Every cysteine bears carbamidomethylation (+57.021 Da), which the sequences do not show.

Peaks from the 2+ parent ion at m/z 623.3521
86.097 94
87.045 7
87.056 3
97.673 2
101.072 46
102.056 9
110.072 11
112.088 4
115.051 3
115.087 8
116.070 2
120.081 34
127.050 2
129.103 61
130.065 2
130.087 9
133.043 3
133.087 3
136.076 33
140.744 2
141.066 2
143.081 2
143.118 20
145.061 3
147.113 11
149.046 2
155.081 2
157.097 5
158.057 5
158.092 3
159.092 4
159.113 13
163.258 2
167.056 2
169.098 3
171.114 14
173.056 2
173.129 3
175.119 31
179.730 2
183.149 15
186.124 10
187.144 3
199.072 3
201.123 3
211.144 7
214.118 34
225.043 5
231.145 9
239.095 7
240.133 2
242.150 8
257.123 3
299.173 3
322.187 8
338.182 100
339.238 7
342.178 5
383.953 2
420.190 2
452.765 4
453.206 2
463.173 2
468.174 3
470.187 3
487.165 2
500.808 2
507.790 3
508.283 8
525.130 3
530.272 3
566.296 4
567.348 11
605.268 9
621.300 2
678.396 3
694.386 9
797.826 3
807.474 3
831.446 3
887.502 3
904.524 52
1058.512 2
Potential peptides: {"(carb)-GLQPLKLDYR": 0.99}
Mods: carbamylation on the N-terminus
Monoisotopic mass: 1244.6877 Da
Precursor error: +1.5 ppm
Protein's organism: Homo sapiens
Measured neutral mass: 1244.690 Da
Order not fixed by the main ion series: G1-L2
Peak labels: 338.182 y2, 86.097 Imm-L/I, 904.524 y7, 101.072 Imm-Q, 214.118 b2, 136.076 Imm-Y, 175.119 y1, 183.149 int. PL-CO, 567.348 int. PLKLD, 186.124 a2, 694.386 y5, 242.150 int. LQ, 508.283 y8-NH3++, 211.144 int. PL, 339.238 int. PLK, 342.178 b3, 112.088 Imm-R-NH3, 566.296 y4, 452.765 y7++, 807.474 y6, 158.092 y1-NH3, 887.502 y7-NH3, 507.790 y8-H2O++, 453.206 y3

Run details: Sampled organism(s): Homo sapiens. Recorded for this sample: material: lung tissue; clinical group: lung squamous cell carcinoma tumor; method: label-free LC-MS/MS, Q Exactive, basic reversed-phase fractionation; fraction: bRPLC fraction 11. The proteins underwent trypsin digestion. Fragmentation: HCD.